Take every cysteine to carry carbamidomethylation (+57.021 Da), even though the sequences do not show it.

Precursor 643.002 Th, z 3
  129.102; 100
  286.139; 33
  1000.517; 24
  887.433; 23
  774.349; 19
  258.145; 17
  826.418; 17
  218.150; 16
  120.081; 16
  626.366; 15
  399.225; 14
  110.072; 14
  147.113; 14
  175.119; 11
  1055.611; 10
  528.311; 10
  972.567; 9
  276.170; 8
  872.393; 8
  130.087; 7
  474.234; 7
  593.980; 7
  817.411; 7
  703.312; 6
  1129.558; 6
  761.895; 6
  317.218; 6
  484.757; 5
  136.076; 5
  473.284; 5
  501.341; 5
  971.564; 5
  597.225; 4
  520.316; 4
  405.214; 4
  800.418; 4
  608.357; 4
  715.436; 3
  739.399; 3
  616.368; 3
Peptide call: FKENSEHPDKVDALVAK
P(correct): 99%
Elemental formula: C85H135N23O28
Theoretical neutral mass: 1925.9847 Da
Cleavages seen: 10 of 16
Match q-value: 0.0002
Precursor neutral mass: 1925.984 Da
Stretches of unproven order: N4-H7, P8-K10, A13-L14
Fragment matches: 129.10 (y1-18) | 286.14 (internal-VDA) | 826.42 (y15^2+) | 218.15 (y2) | 120.08 (imm F) | 399.23 (internal-VDAL) | 110.07 (imm H) | 147.11 (y1) | 1055.61 (y10) | 528.31 (y10^2+) | 276.17 (b2) | 872.39 (b7) | 130.09 (y1-17) | 593.98 (y16^3+) | 817.41 (y15-18^2+) | 761.90 (y14^2+) | 317.22 (y3) | 501.34 (y5) | 405.21 (b3) | 715.44 (y7) | 616.37 (y6)

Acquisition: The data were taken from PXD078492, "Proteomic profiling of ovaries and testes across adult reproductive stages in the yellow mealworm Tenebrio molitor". The sample was prepared from Tenebrio molitor. Conditions of this sample: material: ovary; time: 1 days post-eclosion. Enzymatic digestion was performed using trypsin. Fragment spectra were generated by HCD and measured on Q Exactive HF.